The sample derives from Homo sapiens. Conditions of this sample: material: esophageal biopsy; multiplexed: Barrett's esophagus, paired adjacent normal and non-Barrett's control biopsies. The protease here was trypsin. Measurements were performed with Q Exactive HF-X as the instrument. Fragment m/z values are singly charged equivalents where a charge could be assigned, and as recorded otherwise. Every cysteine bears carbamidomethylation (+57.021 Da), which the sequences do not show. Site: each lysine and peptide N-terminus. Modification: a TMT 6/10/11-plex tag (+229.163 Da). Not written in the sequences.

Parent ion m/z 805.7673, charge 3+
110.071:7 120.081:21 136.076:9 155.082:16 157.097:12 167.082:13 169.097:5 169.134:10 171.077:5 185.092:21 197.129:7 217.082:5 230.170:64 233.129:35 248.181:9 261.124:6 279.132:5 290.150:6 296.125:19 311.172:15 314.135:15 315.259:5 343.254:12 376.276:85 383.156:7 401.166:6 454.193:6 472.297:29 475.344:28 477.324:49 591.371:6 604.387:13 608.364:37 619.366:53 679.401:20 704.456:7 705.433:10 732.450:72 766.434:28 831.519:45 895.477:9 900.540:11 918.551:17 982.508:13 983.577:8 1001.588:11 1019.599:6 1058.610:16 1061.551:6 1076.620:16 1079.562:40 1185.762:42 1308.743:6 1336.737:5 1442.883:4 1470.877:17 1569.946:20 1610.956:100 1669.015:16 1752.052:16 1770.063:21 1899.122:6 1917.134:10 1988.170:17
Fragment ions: 120.081 [immonium F] | 136.076 [immonium Y] | 155.082 [internal GP] | 157.097 [internal PS-CO] | 167.082 [internal PS-H2O] | 185.092 [internal PS] | 217.082 [internal SE] | 230.170 [whole tag] | 233.129 [internal PY-CO] | 261.124 [internal PY] | 296.125 [internal PSE-H2O] | 314.135 [internal PSE] | 315.259 [a1] | 343.254 [b1] | 376.276 [y1] | 401.166 [internal PSES] | 472.297 [b2] | 477.324 [y2] | 591.371 [a3] | 608.364 [y3] | 619.366 [b3] | 679.401 [y4] | 704.456 [a4] | 732.450 [b4] | 766.434 [y5] | 831.519 [b5] | 895.477 [y6] | 900.540 [b6-H2O] | 918.551 [b6] | 982.508 [y7] | 1001.588 [b7-H2O] | 1019.599 [b7] | 1058.610 [b8-H2O] | 1061.551 [y8-H2O] | 1076.620 [b8] | 1079.562 [y8] | 1308.743 [a10] | 1336.737 [b10]
Best match: LEFIVSTGPYPSESAMTK (confidence 99%)
Modifications: only the fixed ones
Calculated mass: 2414.2809 Da
Precursor error: -0.3 ppm
Cleavages seen: 16 of 17
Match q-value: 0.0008
Protein's organism: Homo sapiens
Measured neutral mass: 2414.280 Da
Order not shown by the fragments: P9-Y10